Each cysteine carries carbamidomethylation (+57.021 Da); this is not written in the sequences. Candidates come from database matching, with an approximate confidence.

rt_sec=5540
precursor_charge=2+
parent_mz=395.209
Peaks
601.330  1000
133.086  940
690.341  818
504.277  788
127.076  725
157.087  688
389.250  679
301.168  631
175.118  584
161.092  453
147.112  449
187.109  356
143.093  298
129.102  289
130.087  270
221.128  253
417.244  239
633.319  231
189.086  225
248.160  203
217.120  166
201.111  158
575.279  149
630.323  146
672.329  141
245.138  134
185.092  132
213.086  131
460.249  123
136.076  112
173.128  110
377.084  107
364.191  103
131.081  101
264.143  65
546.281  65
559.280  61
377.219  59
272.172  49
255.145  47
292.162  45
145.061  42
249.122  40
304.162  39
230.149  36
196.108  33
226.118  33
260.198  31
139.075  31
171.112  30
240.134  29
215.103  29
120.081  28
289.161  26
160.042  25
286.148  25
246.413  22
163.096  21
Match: VGSEIER (60%) / STPSLER (10%)
Precursor neutral mass: 788.403 Da
Annotation for the first candidate:
| m/z | ion |
|---|---|
| 175.118 | y1 |
| 304.162 | y2 |
| 417.244 | y3 |
| 546.281 | y4 |
| 633.319 | y5 |
| 690.341 | y6 |
| 286.148 | y2-18 |
| 672.329 | y6-18 |
| 226.118 | b3-18 |
| 129.102 | a2 |

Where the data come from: Species sampled: Homo sapiens. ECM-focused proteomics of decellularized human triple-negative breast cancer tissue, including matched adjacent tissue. Proteins were cut into peptides with trypsin. The experiment used Q Exactive as its mass spectrometer.